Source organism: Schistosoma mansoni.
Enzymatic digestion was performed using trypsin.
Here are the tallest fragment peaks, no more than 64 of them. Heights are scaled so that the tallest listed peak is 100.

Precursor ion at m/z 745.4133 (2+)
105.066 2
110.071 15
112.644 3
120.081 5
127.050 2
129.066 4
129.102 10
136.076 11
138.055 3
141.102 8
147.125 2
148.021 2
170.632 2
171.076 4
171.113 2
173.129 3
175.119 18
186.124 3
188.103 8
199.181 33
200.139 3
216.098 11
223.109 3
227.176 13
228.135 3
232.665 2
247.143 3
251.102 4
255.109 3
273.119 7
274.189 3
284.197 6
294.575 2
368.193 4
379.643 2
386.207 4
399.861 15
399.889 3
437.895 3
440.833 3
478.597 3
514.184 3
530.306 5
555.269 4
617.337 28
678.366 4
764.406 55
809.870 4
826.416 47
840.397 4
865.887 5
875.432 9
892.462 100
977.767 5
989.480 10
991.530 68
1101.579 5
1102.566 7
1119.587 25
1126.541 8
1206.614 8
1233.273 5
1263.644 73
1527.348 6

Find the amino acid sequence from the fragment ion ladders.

Converting the precursor at m/z 745.4133 (2+) to neutral mass gives 1488.812 Da.

We read the y series from the C-terminus, starting from water plus a proton (19.018):
y1 175.119: +156.101 = R
y2 274.189: +99.070 = V
y4 530.306: +256.117 = a mass that would fit Q + Q
y5 617.337: +87.031 = S
y6 764.406: +147.069 = F
y7 892.462: +128.056 = Q
y8 991.530: +99.068 = V
y9 1119.587: +128.057 = Q
y10 1206.614: +87.027 = S
y11 1263.644: +57.030 = G
Delta mass, final y ion to intact peptide (MH+): 226.18 = a mass that would fit L/I + L/I

We read the b series from the N-terminus, starting from a proton (1.007):
b2 227.176: +226.169 = a mass that would fit L/I + L/I
b3 284.197: +57.021 = G

Sequence with mass gaps: [226.169]GSQVQFS[256.117]VR.

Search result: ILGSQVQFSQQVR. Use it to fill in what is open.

IL accounts for the 226.169 gap (calc. 226.168).
QQ accounts for the 256.117 gap (calc. 256.117).
Total: 1488.805 Da calculated, 1488.812 Da from the precursor.

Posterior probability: 0.99
Fragment matches:
y7: 892.46
y11: 1263.64
y8: 991.53
y6: 764.41
a2: 199.18
y5: 617.34
y9: 1119.59
y1: 175.12
b2: 227.18
internal SQ: 216.10
y7-NH3: 875.43
internal SQ-CO: 188.10
y10: 1206.61
y9-NH3: 1102.57
internal GSQ: 273.12
b3: 284.20
y4: 530.31
y9-H2O: 1101.58
imm F: 120.08
internal LGSQ: 386.21
internal GSQ-H2O: 255.11
y2: 274.19
internal QV: 228.14
internal QV-CO: 200.14
internal LG: 171.11